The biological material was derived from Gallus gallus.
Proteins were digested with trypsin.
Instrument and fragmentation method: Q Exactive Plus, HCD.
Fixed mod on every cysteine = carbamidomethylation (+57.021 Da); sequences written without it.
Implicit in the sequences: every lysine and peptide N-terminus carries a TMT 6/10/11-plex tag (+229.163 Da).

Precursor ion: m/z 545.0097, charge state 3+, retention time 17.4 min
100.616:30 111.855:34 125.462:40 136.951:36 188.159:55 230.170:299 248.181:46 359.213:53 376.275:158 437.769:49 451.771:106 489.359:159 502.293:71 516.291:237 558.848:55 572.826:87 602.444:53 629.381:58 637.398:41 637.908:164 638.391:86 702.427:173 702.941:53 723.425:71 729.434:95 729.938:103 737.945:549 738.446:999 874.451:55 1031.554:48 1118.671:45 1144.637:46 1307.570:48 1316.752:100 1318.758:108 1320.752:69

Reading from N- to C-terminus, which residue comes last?
Lysine, K.

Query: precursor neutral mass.
1632.007 Da = 3 × (m/z − 1.00728).

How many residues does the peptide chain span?
8 residues in total.

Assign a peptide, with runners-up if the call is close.
EGKEEILK (0.98)

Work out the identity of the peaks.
{"376.28": "y1+ +K", "489.36": "y2+ +L", "602.44": "y3+ +I", "637.91": "y7++", "359.21": "b1+ +E", "451.77": "b4++ +GKE", "516.29": "b5++ +E", "629.38": "b7++ +IL", "729.43": "internal-KEEI", "230.17": "whole tag"}

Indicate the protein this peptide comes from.
Acetoacetyl-CoA synthetase (AACS, Q5ZLG0), residues 116 to 123 (other genes whose proteins hold it: 2).

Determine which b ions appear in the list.
b1, b4, b5 and b7.

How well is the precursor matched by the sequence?
The m/z calculates to 545.0095, so the error is +0.4 ppm.